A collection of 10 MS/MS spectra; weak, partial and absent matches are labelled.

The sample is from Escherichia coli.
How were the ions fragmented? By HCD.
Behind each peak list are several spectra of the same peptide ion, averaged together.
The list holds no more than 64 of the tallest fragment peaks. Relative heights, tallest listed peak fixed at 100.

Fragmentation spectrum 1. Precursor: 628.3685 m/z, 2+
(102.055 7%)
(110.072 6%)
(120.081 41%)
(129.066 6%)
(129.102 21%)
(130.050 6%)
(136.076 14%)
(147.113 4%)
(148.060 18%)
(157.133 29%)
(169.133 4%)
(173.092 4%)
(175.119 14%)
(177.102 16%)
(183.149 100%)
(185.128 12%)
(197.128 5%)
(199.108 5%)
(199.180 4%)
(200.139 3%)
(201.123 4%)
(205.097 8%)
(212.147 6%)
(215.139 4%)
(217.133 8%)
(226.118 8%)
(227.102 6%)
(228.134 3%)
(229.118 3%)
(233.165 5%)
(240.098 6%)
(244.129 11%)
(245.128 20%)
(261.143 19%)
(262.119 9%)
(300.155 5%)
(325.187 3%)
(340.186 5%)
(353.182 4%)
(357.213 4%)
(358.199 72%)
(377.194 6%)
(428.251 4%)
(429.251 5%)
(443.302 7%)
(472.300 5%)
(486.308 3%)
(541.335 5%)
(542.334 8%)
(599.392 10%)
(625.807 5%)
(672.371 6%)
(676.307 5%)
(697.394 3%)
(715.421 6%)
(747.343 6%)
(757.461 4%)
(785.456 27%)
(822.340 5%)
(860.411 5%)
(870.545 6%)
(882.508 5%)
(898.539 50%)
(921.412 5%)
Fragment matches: 358.199: y3, 898.539: b8, 120.081: imm. F, 157.133: a2, 785.456: b7, 245.128: PF internal, 261.143: y2, 148.060: y1, 185.128: b2, 244.129: DK internal, 217.133: PF-28 internal, 102.055: imm. E, 130.050: y1-18, 870.545: a8, 672.371: b6, 300.155: b3, 340.186: y3-18, 357.213: IDK internal, 201.123: ID-28 internal, 757.461: a7, 428.251: b4, 486.308: KPFL internal, 229.118: ID internal
Likeliest peptide: AIDKPFLLPIE
Est. probability: 99%
Runners-up: n/a
Formula: C61H98N12O16 | Theoretical neutral mass: 1254.7224 Da | Matched intensity: 50%

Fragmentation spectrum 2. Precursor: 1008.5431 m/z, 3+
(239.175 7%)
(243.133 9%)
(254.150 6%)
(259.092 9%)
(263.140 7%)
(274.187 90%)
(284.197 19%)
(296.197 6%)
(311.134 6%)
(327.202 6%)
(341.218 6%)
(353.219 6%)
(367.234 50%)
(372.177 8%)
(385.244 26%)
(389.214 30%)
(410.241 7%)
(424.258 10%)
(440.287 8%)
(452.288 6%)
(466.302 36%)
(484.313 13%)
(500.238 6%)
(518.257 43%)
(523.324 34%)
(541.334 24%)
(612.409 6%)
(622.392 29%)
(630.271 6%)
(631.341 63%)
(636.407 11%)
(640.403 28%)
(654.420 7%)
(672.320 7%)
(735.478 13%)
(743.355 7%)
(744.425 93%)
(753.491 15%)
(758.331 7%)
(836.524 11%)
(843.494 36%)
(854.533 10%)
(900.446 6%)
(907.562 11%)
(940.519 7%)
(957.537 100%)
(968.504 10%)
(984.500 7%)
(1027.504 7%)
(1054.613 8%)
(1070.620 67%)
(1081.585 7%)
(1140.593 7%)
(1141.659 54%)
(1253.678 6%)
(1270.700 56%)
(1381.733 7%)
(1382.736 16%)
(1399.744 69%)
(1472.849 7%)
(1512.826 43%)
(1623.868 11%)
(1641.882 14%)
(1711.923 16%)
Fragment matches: 957.537: y8, 744.425: y6, 274.187: y2, 1399.744: y12, 1070.620: y9, 631.341: y5, 1270.700: y11, 1141.659: y10, 367.234: b4-18, 518.257: y4, 1512.826: y13, 466.302: b5-18, 843.494: y7, 523.324: b6-18, 389.214: y3, 622.392: b7-18, 640.403: b7, 385.244: b4, 541.334: b6, 284.197: b3, 753.491: b8, 1641.882: y14, 735.478: b8-18, 484.313: b5, 907.562: b10-18, 1623.868: y14-18, 836.524: b9-18, 854.533: b9, 243.133: Q[Deamidated]L internal, 259.092: EE internal, 440.287: LNVL internal, 1054.613: b11, 372.177: Q[Deamidated]LE internal, 1381.733: y12-18, 1253.678: y11-17, 612.409: a7, 500.238: y4-18, 327.202: LNV internal
Likeliest peptide: ALVTVGVLTAEEQAQ[Deamidated]LEEALNVLLEDVR
Est. probability: 55%
Runners-up: ALVTVGVLTAEEQ[Deamidated]AQLEEALNVLLEDVR, 45%
Positional isomers that this scan does not fully resolve.
From protein: Argininosuccinate lyase (argH, P11447)

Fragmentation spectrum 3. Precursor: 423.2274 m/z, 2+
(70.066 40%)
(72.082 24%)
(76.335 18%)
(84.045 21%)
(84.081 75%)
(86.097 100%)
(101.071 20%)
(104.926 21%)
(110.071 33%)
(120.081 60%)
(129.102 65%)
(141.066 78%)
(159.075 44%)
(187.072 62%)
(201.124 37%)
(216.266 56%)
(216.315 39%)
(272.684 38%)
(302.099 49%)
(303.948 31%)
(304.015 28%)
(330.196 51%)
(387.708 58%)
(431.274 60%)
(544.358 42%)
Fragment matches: 86.097: imm. L/I, 84.081: imm. K-17, 129.102: y1-18, 187.072: b2, 431.274: y3, 387.708: y6(2+), 330.196: y5(2+), 302.099: b3, 159.075: a2, 544.358: y4, 272.684: y4(2+), 84.045: imm. Q-17, 101.071: imm. Q
Likeliest peptide: ADDIQRK
Est. probability: 98%
Runners-up: n/a
Formula: C34H60N12O13 | Theoretical neutral mass: 844.4403 Da | Matched intensity: 60% | From protein: PTS system galactitol-specific EIIC component (gatC, P69831)

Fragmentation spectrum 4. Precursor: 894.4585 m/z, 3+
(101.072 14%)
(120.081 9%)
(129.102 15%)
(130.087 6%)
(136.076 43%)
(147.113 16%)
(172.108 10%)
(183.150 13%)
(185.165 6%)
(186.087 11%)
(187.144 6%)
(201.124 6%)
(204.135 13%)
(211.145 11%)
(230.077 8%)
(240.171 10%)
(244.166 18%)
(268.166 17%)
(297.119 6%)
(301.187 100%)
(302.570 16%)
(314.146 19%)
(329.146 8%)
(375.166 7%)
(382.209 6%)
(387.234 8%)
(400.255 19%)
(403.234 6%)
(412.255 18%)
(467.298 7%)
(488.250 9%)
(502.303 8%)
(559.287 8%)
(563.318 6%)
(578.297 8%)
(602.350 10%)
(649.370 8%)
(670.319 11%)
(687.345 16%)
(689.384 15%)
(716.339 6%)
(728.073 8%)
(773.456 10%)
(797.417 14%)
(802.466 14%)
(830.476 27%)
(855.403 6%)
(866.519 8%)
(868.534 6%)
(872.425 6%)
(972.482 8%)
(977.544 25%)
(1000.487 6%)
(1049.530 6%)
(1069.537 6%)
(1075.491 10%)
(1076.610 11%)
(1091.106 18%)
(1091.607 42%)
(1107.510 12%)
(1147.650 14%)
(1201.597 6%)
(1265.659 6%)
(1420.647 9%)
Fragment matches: 301.187: y3, 136.076: imm. Y, 830.476: y8, 977.544: y9, 314.146: b3, 400.255: y4, 268.166: GPL internal, 147.113: y1, 687.345: b6, 129.102: y1-18, 101.072: imm. Q, 1147.650: y11, 183.150: PL-28 internal, 204.135: y2, 670.319: b6-17, 1076.610: y10, 186.087: b2, 211.145: PL internal, 773.456: y7, 1075.491: b10-17, 488.250: PYIN internal, 120.081: imm. F, 387.234: y7(2+), 559.287: PYINA internal, 872.425: b8, 130.087: y1-17, 563.318: y5, 855.403: b8-17, 297.119: b3-17
Likeliest peptide: ANQPYINAGYVN[Deamidated]DIAVFGPLYVPGK
Est. probability: 90%
Runners-up: ANQPYIN[Deamidated]AGYVNDIAVFGPLYVPGK, 10%
Positional isomers that this scan does not fully resolve.
Formula: C126H185N29O36 | Theoretical neutral mass: 2680.3537 Da | Matched intensity: 57%

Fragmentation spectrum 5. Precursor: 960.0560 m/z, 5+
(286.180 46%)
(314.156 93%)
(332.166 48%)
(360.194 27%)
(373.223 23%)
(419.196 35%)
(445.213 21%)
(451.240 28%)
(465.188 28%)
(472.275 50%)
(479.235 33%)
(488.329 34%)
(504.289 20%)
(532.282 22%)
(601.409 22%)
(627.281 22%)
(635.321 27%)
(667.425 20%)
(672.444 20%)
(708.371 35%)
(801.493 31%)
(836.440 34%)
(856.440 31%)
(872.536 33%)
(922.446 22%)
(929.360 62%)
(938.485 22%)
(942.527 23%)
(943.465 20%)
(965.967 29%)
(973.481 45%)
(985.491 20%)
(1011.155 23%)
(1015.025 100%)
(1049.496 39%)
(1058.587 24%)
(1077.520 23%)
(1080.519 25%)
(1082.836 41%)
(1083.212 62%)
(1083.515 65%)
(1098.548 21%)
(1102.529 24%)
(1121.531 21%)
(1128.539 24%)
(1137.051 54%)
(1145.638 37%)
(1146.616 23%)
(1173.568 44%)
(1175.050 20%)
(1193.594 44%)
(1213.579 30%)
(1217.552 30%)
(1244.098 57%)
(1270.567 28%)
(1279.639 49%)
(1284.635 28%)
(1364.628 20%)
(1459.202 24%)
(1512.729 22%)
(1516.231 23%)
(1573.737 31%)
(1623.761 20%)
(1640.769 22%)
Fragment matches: 1049.496: b10-17, 419.196: b8(2+), 479.235: b5, 856.440: y7, 1213.579: b11, 1284.635: y11, 451.240: a5, 1270.567: b12, 635.321: y5-17, 1080.519: y9-18, 922.446: y16(2+), 1640.769: y14-17, 627.281: b12-17(2+), 1098.548: y9, 985.491: y8
Likeliest peptide: ANHVGDWGTQFGMLIAWLEKQQQENAGEMELADLEGFYRDAK
Est. probability: 60%
Runners-up: n/a

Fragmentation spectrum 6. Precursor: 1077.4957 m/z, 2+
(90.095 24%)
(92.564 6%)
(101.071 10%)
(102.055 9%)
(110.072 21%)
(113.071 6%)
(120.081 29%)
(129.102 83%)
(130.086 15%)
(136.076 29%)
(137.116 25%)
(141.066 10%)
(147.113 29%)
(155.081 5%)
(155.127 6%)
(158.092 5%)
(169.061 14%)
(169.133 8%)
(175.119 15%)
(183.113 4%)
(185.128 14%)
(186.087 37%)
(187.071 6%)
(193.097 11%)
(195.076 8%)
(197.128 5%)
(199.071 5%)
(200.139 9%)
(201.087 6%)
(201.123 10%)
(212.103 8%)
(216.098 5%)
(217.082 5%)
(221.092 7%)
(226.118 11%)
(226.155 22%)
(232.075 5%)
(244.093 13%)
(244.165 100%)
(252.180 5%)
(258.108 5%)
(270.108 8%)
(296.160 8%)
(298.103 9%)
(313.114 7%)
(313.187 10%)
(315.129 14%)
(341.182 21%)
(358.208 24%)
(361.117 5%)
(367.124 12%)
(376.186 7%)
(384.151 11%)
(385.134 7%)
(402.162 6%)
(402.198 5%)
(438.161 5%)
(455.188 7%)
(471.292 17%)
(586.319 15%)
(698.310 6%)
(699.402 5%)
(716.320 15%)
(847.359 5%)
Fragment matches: 244.165: y2, 129.102: y1-18, 186.087: b2, 120.081: imm. F, 147.113: y1, 358.208: y3, 226.155: y2-18, 341.182: y3-17, 471.292: y4, 716.320: b7, 130.086: y1-17, 586.319: y5, 315.129: b3, 169.061: b2-17, 244.093: NE internal, 384.151: b4-18, 101.071: imm. Q, 200.139: AK internal, 102.055: imm. E, 298.103: b3-17, 212.103: NP internal, 385.134: b4-17, 455.188: b5-18, 376.186: FID internal, 402.162: b4, 698.310: b7-18, 199.071: ES-18 internal, 258.108: QE internal, 699.402: y6, 402.198: SAKD internal, 217.082: ES internal, 847.359: b8, 216.098: NE-28 internal, 361.117: CQE internal, 232.075: CQ internal, 158.092: a2
Likeliest peptide: ANESAKDMTCQEFIDLNPK
Est. probability: 99%
Runners-up: n/a
Formula: C90H144N24O33S2 | Theoretical neutral mass: 2152.9769 Da | Matched intensity: 67% | From protein: Acid stress chaperone HdeB (hdeB, P0AET2)

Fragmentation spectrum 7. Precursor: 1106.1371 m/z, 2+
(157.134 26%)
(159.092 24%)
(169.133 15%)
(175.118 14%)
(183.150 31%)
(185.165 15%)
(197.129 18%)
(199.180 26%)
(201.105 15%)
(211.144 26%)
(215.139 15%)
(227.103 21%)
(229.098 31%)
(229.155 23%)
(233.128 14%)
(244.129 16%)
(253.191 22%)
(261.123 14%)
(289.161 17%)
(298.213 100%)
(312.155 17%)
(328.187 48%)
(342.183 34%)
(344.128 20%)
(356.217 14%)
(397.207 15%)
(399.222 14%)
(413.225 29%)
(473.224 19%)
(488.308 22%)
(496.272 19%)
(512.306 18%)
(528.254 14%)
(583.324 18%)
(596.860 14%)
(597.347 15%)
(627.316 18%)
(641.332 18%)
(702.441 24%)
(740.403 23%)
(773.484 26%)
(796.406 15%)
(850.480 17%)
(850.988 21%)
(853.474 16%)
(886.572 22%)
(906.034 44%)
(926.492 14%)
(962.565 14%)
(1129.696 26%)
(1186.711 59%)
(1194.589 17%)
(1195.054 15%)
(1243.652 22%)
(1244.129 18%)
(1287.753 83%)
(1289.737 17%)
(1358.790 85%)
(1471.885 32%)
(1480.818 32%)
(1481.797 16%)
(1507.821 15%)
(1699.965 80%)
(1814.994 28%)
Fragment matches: 298.213: b3, 1358.790: y14, 1287.753: y13, 1699.965: y17, 1186.711: y12, 328.187: IVD internal, 342.183: PML internal, 1471.885: y15, 229.098: PM internal, 413.225: PMLA internal, 1814.994: y18, 157.134: a2, 1129.696: y11, 773.484: y7, 702.441: y6, 740.403: b7, 886.572: y8, 488.308: y4, 850.988: y17(2+) isotope, 344.128: DPM internal, 197.129: TI-18 internal, 512.306: b5, 312.155: VDP internal, 850.480: y17(2+), 853.474: b8, 244.129: GSV internal, 215.139: TI internal, 201.105: PM-28 internal
Likeliest peptide: ALIVDPMLATGGSVIATIDLLK
Est. probability: 99%
Runners-up: n/a
Formula: C100H175N23O30S | Theoretical neutral mass: 2210.2596 Da | Matched intensity: 58% | From protein: Uracil phosphoribosyltransferase (upp, P0A8F0)

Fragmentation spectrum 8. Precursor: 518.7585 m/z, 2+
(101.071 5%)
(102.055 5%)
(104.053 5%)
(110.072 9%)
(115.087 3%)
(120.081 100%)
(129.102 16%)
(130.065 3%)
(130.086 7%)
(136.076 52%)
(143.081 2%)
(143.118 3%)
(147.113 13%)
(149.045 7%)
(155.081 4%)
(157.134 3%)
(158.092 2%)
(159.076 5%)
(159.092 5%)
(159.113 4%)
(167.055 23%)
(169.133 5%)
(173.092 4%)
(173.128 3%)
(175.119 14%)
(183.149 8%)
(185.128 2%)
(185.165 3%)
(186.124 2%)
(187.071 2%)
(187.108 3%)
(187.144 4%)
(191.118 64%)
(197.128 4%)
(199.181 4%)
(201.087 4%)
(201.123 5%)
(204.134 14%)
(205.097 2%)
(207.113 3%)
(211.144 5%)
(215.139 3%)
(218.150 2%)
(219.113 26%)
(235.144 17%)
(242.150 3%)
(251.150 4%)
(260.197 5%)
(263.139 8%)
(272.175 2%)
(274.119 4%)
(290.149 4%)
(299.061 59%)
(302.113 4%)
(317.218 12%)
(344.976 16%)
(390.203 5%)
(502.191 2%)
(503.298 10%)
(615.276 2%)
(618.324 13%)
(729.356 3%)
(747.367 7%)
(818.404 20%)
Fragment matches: 120.081: imm. F, 191.118: a2, 219.113: b2, 818.404: y7, 129.102: y1-18, 204.134: y2, 618.324: y5, 147.113: y1, 317.218: y3, 503.298: y4, 747.367: y6, 130.086: y1-17, 102.055: imm. E, 159.092: imm. W, 302.113: N[Deamidated]W internal, 173.092: AE-28 internal, 201.087: AE internal, 290.149: b3, 274.119: N[Deamidated]W-28 internal, 729.356: y6-18, 187.108: y2-17, 186.124: y2-18, 502.191: AEN[Deamidated]W internal
Likeliest peptide: AFAEN[Deamidated]WLGK
Est. probability: 99%
Runners-up: n/a
Formula: C49H69N11O14 | Theoretical neutral mass: 1035.5025 Da | Matched intensity: 52% | From protein: Succinate--CoA ligase [ADP-forming] subunit beta (sucC, P0A836)

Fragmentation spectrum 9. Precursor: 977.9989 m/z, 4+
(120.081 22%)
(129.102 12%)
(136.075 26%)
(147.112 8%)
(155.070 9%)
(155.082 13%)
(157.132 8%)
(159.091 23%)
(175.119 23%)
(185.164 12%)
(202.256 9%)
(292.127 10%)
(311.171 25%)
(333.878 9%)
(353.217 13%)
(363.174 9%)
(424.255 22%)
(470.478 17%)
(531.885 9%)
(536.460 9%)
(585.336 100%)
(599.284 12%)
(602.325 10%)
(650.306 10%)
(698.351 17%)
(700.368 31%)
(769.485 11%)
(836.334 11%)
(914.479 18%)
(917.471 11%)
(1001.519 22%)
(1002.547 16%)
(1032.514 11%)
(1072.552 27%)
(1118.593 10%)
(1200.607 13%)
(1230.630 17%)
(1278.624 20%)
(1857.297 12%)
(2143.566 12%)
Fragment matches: 585.336: y5, 700.368: y6, 1072.552: y10, 136.075: imm. Y, 175.119: y1, 159.091: imm. W, 424.255: b5, 1001.519: y9, 914.479: y8, 1230.630: y22-17(2+), 353.217: b4, 155.082: PG internal, 1200.607: y11, 1118.593: b13, 292.127: YQ internal, 157.132: a2
Likeliest peptide: ALPAAPGVAIAEGWQDATLPLM[Oxidation]EQVYQASTLDPALER
Est. probability: 85%
Runners-up: n/a
Formula: C174H274N44O56S | Theoretical neutral mass: 3907.9666 Da | Matched intensity: 55% | From protein: Phosphoenolpyruvate-dependent phosphotransferase system (ptsP, P37177)

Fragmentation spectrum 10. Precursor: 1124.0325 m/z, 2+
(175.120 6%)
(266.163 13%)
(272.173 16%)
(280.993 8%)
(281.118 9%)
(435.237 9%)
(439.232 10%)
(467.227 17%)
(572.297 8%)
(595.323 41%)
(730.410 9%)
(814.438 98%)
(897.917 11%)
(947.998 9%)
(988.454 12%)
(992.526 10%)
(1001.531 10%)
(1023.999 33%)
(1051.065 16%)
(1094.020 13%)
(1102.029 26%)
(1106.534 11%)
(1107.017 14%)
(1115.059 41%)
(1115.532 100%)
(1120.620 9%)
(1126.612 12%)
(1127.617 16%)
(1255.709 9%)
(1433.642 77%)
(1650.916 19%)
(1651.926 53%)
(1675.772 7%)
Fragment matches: 1115.532: prec-17(2+), 814.438: y6, 1433.642: b12, 1023.999: y16(2+), 272.173: y2, 266.163: KH internal, 988.454: b16(2+), 897.917: b15-18(2+), 435.237: y3, 572.297: y4, 1675.772: b14, 175.120: y1
Likeliest peptide: AESFTTTNRYFDNKHYPR
Est. probability: 90%
Runners-up: n/a
Formula: C100H143N29O31 | Theoretical neutral mass: 2246.0505 Da | Matched intensity: 52% | From protein: Macrodomain Ori protein (maoP, P0ADN2)